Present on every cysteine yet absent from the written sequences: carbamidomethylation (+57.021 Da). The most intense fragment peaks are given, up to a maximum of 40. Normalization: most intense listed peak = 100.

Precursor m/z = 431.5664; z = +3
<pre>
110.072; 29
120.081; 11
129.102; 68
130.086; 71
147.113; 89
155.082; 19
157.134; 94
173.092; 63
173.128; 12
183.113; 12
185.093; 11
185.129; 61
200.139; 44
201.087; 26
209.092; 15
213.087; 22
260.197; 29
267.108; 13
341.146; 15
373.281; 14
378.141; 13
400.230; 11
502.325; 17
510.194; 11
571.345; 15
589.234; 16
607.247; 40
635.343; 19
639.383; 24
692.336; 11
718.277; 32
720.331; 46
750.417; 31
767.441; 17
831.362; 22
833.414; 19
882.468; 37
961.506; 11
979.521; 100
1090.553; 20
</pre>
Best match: LAEPDQHELLK
Chance of being right: 99%
Mods: none
Precursor mass error: +0.1 ppm
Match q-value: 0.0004
Neutral mass: 1291.677 Da
Explained peaks: 110.072 H immonium; 129.102 y1-18; 130.086 y1-17; 147.113 y1; 157.134 a2; 173.092 AE-28 internal; 185.093 PD-28 internal; 185.129 b2; 201.087 AE internal; 213.087 PD internal; 260.197 y2; 267.108 HE internal; 341.146 PDQ internal; 373.281 y3; 502.325 y4; 510.194 DQHE internal; 607.247 PDQHE internal; 639.383 y5; 720.331 PDQHEL internal; 750.417 y6-17; 767.441 y6; 882.468 y7; 961.506 y8-18; 979.521 y8; 1090.553 y9-18

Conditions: The study's record names Spodoptera frugiperda and Trichoplusia ni. Experimental condition: strain: Sf21; material: cells; extract: tryptic peptides, high pH reversed-phase prefractionated; method: MaxQuant Andromeda peak list, HCD FTMS. Proteins were proteolysed with trypsin. The peak lists were processed by MaxQuant, which moves fragments of known charge to their 1+ m/z.